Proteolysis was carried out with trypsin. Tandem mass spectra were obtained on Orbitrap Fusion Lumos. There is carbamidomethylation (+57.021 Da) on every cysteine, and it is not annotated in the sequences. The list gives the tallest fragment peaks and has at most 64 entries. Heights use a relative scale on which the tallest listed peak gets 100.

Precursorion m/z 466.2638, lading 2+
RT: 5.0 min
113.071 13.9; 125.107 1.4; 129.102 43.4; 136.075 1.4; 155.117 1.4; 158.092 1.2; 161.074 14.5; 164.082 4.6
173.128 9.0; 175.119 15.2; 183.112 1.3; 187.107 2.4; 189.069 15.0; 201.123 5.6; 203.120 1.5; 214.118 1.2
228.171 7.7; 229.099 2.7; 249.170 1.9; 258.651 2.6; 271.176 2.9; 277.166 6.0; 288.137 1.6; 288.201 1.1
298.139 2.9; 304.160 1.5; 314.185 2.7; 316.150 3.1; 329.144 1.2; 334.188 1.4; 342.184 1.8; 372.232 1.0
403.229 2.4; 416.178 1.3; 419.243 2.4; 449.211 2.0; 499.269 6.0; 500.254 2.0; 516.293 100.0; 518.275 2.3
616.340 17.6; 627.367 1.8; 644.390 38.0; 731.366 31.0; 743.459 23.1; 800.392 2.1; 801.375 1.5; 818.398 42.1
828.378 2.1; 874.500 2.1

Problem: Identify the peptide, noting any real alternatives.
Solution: GMVKPMIR - very strong

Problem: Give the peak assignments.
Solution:
- 158.092: y1-17
- 161.074: a2
- 175.119: y1
- 189.069: b2
- 228.171: internal VK
- 229.099: internal PM
- 258.651: y4^2
- 271.176: y2-17
- 288.137: b3
- 288.201: y2
- 314.185: y5-17^2
- 342.184: internal PMI
- 372.232: y6^2
- 419.243: y3
- 499.269: y4-17
- 516.293: y4
- 627.367: y5-17
- 644.390: y5
- 743.459: y6
- 874.500: y7